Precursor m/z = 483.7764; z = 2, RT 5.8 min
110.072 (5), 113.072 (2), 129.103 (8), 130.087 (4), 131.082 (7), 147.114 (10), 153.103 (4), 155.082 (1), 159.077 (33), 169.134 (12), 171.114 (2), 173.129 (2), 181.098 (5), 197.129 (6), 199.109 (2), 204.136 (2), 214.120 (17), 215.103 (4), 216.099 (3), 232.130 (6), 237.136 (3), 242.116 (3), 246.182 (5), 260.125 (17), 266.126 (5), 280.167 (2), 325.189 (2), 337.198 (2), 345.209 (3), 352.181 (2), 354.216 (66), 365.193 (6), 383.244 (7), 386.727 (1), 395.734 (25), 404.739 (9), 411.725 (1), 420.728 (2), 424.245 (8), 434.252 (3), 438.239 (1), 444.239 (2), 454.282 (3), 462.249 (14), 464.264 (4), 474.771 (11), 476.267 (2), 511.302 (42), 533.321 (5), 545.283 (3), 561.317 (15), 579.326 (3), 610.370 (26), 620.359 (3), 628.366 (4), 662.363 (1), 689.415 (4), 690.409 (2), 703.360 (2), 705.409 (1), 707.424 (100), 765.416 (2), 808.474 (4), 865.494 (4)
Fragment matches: y1 +K 147.114, y2 +V 246.182, y3 +H 383.244, y4 +A 454.282, y5 +G 511.302, y6 +V 610.370, y7 +P 707.424, y7²⁺ 354.216, y8 +T 808.474, y8²⁺ 404.739, y9 +G 865.494, b2 +TG 159.077, b3 +T 260.125, y1-H2O 129.103, y1-NH3 130.087, y8-H2O²⁺ 395.734, y9-H2O²⁺ 424.245, b3-H2O 242.116, b5-H2O 438.239, b8-H2O 703.360, b8-H2O²⁺ 352.181, a2 131.082, a3 232.130, precursor-H2O²⁺ 474.771, PV-CO internal 169.134, TP-CO internal 171.114, TP-H2O internal 181.098, PV internal 197.129, TP internal 199.109, HV internal 237.136, GAH internal 266.126, PVGA internal 325.189, VGAH internal 365.193, PVGAH internal 462.249, PVGAHV internal 561.317, immonium H 110.072
What it could be:
1) TGTPVGAHVK, probability 99%
Elemental formula: C42H71N13O13; Mass error: +9.1 ppm; Share of listed intensity explained: 85%; Cleavages seen: 9 of 9; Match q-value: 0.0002; Source protein: Selenium-dependent molybdenum hydroxylase system protein, YqeB (DEACI_0991, A0A8S0W765); Protein's organism: Acididesulfobacillus acetoxydans; Observed mass: 965.538 Da

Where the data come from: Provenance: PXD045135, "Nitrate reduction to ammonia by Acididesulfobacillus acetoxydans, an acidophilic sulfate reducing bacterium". The sample was prepared from Acididesulfobacillus acetoxydans. Experimental condition: strain: DSM 29876; material: cells; medium: anoxic basal medium with glycerol and yeast extract; time: mid-exponential phase; treatment: sulfate as electron acceptor (20 mM sulfate). Cleaved with trypsin. Fragmentation was carried out by HCD, with Orbitrap Exploris 480 as the instrument.